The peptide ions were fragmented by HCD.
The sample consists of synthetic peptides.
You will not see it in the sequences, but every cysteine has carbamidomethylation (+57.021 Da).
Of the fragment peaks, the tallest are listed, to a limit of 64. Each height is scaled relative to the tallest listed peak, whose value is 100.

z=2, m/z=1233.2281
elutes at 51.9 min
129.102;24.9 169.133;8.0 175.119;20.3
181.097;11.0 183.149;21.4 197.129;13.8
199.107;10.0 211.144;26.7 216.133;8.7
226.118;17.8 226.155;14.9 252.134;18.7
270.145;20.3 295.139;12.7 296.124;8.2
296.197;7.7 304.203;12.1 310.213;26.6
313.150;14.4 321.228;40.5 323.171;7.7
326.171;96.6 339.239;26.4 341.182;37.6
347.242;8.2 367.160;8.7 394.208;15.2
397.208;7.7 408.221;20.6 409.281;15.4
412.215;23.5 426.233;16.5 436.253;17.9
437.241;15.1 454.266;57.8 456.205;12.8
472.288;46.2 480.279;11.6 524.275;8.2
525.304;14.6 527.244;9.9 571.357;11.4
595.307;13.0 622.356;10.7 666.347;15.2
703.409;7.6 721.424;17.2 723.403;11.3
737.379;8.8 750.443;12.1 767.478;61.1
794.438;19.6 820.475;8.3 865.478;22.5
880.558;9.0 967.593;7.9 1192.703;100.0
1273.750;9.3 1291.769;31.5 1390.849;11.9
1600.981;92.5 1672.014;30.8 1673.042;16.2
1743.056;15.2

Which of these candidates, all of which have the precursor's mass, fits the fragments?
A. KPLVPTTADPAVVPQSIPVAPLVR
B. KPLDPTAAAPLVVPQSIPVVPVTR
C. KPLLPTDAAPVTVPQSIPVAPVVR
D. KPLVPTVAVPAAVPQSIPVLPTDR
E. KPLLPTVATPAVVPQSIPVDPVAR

B, namely KPLDPTAAAPLVVPQSIPVVPVTR.

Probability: 99%
Annotated peaks:
175.119	y1
472.288	y4
571.357	y5
767.478	y7
880.558	y8
967.593	y9
1192.703	y11
1291.769	y12
1390.849	y13
1600.981	y15
1672.014	y16
1743.056	y17
226.155	b2
339.239	b3
454.266	b4
723.403	b7
794.438	b8
865.478	b9
1273.750	b13
750.443	y7-NH3
321.228	b3-H2O
436.253	b4-H2O
437.241	b4-NH3
169.133	internal-VP-CO
181.097	internal-PT-H2O
183.149	internal-PL-CO
197.129	internal-VP
199.107	internal-PT
211.144	internal-PL
226.118	internal-PQ
252.134	internal-PTA-H2O
270.145	internal-PTA
295.139	internal-PQS-H2O
296.197	internal-VVP
310.213	internal-PLV
313.150	internal-PQS
326.171	internal-PLD
341.182	internal-PTAA
409.281	internal-PLVV
426.233	internal-PQSI
524.275	internal-PLDPT
595.307	internal-PLDPTA
622.356	internal-PQSIPV